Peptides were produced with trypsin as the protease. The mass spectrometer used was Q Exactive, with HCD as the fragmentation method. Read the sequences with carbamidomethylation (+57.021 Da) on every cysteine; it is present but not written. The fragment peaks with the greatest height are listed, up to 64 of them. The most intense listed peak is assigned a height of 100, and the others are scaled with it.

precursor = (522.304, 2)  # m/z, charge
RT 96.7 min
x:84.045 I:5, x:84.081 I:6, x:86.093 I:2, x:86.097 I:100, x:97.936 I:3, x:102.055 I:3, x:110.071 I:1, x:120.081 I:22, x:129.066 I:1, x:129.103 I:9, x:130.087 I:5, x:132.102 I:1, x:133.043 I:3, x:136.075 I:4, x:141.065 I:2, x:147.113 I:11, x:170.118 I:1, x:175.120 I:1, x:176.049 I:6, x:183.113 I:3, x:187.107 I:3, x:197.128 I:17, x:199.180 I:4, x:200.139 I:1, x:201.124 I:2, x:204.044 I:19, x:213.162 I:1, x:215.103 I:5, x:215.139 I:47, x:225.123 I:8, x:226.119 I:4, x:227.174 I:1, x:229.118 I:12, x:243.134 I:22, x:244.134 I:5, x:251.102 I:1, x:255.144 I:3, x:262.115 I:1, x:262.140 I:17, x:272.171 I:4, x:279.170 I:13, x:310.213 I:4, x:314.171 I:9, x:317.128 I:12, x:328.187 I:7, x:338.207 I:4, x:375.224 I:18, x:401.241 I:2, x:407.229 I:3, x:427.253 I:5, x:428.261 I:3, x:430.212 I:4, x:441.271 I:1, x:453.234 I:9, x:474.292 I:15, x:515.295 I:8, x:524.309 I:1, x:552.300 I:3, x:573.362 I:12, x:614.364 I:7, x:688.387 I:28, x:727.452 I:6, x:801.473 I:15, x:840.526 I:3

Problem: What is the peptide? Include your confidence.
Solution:
1. ELIDVVLDK: very high

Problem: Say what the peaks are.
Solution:
mz,ion
84.045,immonium E-H2O
84.081,immonium K-NH3
86.097,immonium L/I
102.055,a1
129.103,y1-H2O
130.087,y1-NH3
147.113,y1
187.107,DV-CO internal
199.180,LI-CO internal
201.124,ID-CO internal
213.162,VL internal
215.103,DV internal
215.139,a2
225.123,b2-H2O
227.174,LI internal
229.118,ID internal
243.134,b2
262.140,y2
314.171,DVV internal
328.187,IDV internal
338.207,b3-H2O
375.224,y3
401.241,y7^2
427.253,IDVV internal
441.271,LIDV internal
453.234,b4-H2O
474.292,y4
552.300,b5-H2O
573.362,y5
688.387,y6
801.473,y7